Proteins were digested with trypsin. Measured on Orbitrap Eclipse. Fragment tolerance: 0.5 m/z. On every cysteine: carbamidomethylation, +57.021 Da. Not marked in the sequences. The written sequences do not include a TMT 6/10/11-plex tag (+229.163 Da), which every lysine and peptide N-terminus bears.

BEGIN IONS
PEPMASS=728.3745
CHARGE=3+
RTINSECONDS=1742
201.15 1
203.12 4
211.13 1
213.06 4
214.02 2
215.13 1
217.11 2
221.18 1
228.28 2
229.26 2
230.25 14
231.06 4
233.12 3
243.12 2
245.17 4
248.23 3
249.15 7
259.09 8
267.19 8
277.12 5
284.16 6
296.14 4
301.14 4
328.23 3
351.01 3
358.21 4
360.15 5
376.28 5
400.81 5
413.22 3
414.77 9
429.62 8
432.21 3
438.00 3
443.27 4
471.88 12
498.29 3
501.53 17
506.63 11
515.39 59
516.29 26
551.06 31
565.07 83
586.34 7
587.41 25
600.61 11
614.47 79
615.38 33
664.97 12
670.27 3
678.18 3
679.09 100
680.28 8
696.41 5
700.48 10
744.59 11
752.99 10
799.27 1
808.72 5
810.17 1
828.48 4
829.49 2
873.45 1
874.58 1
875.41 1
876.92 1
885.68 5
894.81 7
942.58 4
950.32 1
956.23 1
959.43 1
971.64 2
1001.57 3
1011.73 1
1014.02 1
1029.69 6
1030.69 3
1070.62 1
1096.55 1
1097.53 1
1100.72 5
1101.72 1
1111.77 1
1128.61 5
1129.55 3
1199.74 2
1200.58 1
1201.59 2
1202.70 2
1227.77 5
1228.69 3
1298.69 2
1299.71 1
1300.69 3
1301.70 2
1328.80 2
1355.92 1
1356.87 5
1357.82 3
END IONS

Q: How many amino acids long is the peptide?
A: 16 residues in total.

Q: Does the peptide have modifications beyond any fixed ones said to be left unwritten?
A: Yes, oxidation on M15.

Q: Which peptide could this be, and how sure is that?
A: KIQGGSVVEMQGDEM[Oxidation]T, almost certain

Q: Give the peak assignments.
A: 267.19 -> y2; 696.41 -> y6; 1298.69 -> y12; 587.41 -> b1; 700.48 -> b2; 414.77 -> b3++; 942.58 -> b5; 471.88 -> b5++; 1029.69 -> b6; 515.39 -> b6++; 1128.61 -> b7; 565.07 -> b7++; 1227.77 -> b8; 614.47 -> b8++; 1356.87 -> b9; 679.09 -> b9++; 744.59 -> b10++; 808.72 -> b11++; 249.15 -> y2-H2O; 678.18 -> y6-H2O; 1030.69 -> b6 iso1; 1129.55 -> b7 iso1; 1228.69 -> b8 iso1; 1299.71 -> y12 iso1; 1357.82 -> b9 iso1

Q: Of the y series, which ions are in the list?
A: y2, y6 and y12.

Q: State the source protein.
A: Isocitrate dehydrogenase [NADP] cytoplasmic (Idh1, O88844), residues 4 to 19.

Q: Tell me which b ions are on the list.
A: b1, b2, b3, b5, b6, b7, b8, b9, b10 and b11.